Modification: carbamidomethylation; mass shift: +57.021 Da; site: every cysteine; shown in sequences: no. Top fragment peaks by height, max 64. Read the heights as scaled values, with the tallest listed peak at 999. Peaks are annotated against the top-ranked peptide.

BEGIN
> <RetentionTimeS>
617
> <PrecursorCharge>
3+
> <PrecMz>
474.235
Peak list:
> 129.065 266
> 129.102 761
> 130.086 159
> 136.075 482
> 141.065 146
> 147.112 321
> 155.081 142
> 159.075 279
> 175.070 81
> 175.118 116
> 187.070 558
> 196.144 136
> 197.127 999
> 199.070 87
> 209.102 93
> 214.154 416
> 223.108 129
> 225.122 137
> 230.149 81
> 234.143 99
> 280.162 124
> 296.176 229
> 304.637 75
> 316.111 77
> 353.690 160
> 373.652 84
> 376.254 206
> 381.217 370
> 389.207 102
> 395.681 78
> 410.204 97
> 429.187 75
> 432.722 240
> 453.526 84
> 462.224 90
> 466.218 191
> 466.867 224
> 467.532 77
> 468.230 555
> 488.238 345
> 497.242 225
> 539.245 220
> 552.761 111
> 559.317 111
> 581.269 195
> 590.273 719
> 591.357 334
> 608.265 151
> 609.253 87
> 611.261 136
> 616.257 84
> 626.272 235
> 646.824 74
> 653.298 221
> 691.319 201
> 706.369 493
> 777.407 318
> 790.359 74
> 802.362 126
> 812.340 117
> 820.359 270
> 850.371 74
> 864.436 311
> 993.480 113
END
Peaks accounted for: 147.11 y1+; 376.25 y3+; 296.18 y5++; 706.37 y6+; 353.69 y6++; 777.41 y7+; 389.21 y7++; 864.44 y8+; 432.72 y8++; 993.48 y9+; 497.24 y9++; 590.27 y11++; 646.82 y12++; 129.10 y1-H2O+; 130.09 y1-NH3+; 488.24 y9-H2O++; 552.76 y10-H2O++; 581.27 y11-H2O++; 225.12 b2-NH3+; 410.20 b4-H2O+; 539.25 b5-H2O+; 626.27 b6-H2O+; 812.34 b8-H2O+; 214.15 a2+; 468.23 p-H2O+++; 141.07 internal SA-H2O; 159.08 internal SA; 187.07 internal GE; 230.15 internal TK; 316.11 internal GEE
Match: QIGEESADSQTKK
Match confidence: 99%
Mods: none; Theoretical neutral mass: 1419.6842 Da; Source protein: Alpha-catenin-like protein hmp-1 (hmp-1, P90947); Protein positions: 768-780; Neutral mass: 1419.683 Da

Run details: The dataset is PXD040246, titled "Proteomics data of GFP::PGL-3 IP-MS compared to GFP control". Sample organism: Caenorhabditis elegans. Digest: trypsin. Acquired on Orbitrap Exploris 480 with HCD.